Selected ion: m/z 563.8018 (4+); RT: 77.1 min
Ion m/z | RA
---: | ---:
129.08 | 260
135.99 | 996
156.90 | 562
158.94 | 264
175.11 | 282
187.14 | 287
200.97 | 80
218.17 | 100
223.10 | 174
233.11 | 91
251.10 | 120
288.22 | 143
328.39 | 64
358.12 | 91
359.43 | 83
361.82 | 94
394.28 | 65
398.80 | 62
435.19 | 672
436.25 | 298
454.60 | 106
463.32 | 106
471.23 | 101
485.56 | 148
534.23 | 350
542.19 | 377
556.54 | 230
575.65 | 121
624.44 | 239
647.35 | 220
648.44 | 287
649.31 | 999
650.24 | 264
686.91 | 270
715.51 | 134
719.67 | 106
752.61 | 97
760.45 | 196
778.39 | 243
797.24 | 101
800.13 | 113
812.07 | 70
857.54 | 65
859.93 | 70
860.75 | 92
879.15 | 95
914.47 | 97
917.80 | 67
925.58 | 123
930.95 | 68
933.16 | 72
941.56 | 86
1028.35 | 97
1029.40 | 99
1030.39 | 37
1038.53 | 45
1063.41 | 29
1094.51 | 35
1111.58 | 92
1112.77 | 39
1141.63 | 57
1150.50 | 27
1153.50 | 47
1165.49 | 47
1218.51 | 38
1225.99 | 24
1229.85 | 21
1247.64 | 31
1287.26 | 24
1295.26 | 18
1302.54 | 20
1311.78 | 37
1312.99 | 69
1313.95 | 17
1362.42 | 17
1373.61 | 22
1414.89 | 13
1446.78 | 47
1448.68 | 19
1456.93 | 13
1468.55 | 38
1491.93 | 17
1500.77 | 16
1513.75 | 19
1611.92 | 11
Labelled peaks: 175.11 = y1 +R | 288.22 = y2 +I | 435.19 = y3 +F | 218.17 = y3^2 | 534.23 = y4 +V | 649.31 = y5 +D | 778.39 = y6 +E | 941.56 = y7 +Y | 471.23 = y7^2 | 1028.35 = y8 +S | 1141.63 = y9 +L | 648.44 = b6 | 925.58 = b8 +YN | 463.32 = b8^2 | 1111.58 = b9 +W | 556.54 = b9^2 | 1311.78 = b11 +LS | 859.93 = b14^2 +YED | 760.45 = y6-H2O | 1094.51 = b9-NH3 | 647.35 = b11-H2O^2 | 135.99 = Imm-Y | 158.94 = Imm-W | 650.24 = y5 isotope | 1112.77 = b9 isotope
ID: KVILGHYNWLSYEDVFIR, secure
Formula: C108H158N26O27; Theoretical neutral mass: 2251.1790 Da; Precursor error: -0.4 ppm; Bonds covered: 11 of 17; Stretches of unproven order: K1-H6, Y7-N8

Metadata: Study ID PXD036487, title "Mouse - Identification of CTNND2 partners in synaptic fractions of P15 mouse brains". Organism: Mus musculus. Enzyme: trypsin. MS instrument: Orbitrap Fusion | fragmentation: HCD. Low-resolution MS/MS; allow 0.5 m/z on fragment masses.